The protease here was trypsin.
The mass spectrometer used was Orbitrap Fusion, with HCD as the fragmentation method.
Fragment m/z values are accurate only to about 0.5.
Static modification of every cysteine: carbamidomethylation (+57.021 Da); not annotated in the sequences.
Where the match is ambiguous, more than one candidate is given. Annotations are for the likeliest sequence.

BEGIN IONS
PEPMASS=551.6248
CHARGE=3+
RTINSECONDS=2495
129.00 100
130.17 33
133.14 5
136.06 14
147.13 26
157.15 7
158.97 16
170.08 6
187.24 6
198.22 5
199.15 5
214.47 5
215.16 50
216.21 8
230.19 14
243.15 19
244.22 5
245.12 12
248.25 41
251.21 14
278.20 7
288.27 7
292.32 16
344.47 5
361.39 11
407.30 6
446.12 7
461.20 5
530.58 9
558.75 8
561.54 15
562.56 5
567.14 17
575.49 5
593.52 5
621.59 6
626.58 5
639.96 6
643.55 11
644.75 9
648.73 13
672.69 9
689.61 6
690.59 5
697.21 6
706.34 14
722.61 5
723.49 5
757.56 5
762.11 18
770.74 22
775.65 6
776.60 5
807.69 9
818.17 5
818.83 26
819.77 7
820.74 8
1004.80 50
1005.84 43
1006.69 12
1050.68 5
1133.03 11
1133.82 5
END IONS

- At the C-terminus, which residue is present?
  Lysine (K).

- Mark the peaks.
  147.13 y(1); 248.25 y(2); 361.39 y(3); 561.54 y(5); 689.61 y(6); 818.83 y(7); 1004.80 y(8); 1133.03 y(9); 567.14 y(9)++; 648.73 y(10)++; 706.34 y(11)++; 770.74 y(12)++; 243.15 b(2); 230.19 y(2)-H2O; 215.16 a(2); 136.06 imm. Y; 562.56 y(5) M+1; 819.77 y(7) M+1

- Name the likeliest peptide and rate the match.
  IEDYKWEQSLITK
Assignment confidence: 0.99

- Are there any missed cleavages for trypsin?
  1, located after K5.

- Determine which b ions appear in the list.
  b2.

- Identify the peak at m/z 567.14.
  The ion at m/z 567.14 is y(9)++, corresponding to the last 9 residues (KWEQSLITK), charge 2+.